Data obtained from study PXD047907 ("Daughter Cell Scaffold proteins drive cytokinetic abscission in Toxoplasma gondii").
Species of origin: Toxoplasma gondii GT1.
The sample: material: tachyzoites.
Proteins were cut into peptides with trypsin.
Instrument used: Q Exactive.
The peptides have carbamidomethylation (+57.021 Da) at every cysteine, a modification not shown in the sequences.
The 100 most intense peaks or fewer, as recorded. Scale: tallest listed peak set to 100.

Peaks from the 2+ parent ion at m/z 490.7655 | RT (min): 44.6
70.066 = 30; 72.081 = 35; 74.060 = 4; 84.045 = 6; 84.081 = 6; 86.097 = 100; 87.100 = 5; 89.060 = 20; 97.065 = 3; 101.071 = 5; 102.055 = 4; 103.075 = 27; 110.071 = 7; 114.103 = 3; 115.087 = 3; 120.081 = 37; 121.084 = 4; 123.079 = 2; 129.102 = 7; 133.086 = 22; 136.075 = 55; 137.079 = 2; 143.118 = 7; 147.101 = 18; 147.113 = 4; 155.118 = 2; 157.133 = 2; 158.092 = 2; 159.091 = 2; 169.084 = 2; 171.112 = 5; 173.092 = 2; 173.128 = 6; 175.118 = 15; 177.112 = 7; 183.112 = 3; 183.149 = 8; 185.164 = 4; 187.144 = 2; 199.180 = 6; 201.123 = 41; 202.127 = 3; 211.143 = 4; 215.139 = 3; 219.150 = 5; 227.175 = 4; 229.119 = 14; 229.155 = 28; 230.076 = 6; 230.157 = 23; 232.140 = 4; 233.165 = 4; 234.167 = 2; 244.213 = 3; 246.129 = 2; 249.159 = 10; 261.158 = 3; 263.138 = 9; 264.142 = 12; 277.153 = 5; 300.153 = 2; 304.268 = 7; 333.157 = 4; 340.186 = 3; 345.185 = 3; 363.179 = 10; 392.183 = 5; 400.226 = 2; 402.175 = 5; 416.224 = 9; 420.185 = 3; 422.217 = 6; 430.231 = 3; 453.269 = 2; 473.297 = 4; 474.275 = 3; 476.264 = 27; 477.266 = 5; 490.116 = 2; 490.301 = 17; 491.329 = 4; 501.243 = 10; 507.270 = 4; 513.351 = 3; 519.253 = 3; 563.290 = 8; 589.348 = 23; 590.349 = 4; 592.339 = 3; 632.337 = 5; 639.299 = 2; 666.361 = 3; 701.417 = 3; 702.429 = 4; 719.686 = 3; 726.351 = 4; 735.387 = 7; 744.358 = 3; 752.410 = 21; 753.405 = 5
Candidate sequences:
1. DLYLLMGR, 99%
Modified residues: none | Theoretical neutral mass: 979.5161 Da | Share of listed intensity explained: 38% | Backbone bonds with an ion: 6 of 7 | Protein's organism: Toxoplasma gondii | Neutral mass: 979.516 Da
Identified fragments:
mz,ion
86.097,Imm-L/I
87.100,Imm-L/I 13C
136.075,Imm-Y
137.079,Imm-Y 13C
158.092,y_1-NH3
175.118,y_1
201.123,a_2
202.127,a_2 13C
229.119,b_2
232.140,y_2
363.179,y_3
392.183,b_3
476.264,y_4
477.266,y_4 13C
589.348,y_5
590.349,y_5 13C
735.387,y_6-NH3
752.410,y_6